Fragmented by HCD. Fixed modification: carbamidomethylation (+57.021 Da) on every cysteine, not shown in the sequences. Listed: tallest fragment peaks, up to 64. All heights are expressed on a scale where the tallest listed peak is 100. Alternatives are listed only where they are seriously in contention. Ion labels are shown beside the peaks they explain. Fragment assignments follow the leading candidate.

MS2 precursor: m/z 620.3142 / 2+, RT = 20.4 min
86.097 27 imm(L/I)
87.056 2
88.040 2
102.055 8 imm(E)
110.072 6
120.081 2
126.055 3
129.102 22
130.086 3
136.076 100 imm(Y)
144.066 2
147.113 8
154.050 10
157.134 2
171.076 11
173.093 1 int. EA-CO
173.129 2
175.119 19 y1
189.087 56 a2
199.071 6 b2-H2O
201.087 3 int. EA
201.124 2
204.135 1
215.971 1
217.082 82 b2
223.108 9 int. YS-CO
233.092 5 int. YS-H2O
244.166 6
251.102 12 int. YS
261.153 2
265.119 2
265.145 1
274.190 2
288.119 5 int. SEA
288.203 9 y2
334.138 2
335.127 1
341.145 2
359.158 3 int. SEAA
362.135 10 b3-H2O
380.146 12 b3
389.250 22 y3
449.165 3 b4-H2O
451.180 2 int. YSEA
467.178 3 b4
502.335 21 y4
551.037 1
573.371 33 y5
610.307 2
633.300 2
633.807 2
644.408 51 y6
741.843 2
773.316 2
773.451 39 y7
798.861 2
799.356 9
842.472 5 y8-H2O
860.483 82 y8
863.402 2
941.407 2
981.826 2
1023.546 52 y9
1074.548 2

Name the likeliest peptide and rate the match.
1. SEYSEAAITIR (almost certain)

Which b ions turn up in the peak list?
b2, b3 and b4.

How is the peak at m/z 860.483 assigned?
The peak at m/z 860.483 is y8: the last 8 residues (SEAAITIR), charge 1+.